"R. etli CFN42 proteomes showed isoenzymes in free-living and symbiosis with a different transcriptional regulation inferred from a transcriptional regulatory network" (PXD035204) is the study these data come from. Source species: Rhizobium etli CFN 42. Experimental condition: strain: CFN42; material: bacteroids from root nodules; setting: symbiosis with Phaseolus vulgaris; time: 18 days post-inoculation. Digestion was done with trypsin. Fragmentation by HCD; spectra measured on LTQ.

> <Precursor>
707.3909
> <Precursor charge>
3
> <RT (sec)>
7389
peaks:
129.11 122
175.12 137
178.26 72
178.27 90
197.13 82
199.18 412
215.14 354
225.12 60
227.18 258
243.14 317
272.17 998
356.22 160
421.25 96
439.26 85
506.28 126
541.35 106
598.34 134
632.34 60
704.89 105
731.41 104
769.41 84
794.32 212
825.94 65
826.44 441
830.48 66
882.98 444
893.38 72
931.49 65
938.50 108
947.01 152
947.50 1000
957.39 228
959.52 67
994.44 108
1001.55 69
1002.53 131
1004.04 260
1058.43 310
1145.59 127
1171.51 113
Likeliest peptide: ILEINEN(deam)VPRPLPQPAYR - moderate; else ILEINENVPRPLPQ(deam)PAYR - very low
Same sequence; the site is what is uncertain.
From protein: Hypothetical conserved membrane protein (RHE_CH02935, Q2K634); Position in protein: 196-213; Taxon: Rhizobium etli; Neutral mass: 2119.151 Da
Fragment matches, assuming the first: y1 at 175.12; y4 at 506.28; y12++ at 704.89; y13++ at 769.41; y14++ at 826.44; y15++ at 882.98; y16++ at 947.50; y17++ at 1004.04; b2 at 227.18; b3 at 356.22; y16-H2O++ at 938.50; a2 at 199.18; internal VP at 197.13; internal LE-CO at 215.14; internal LE-H2O at 225.12; internal LE at 243.14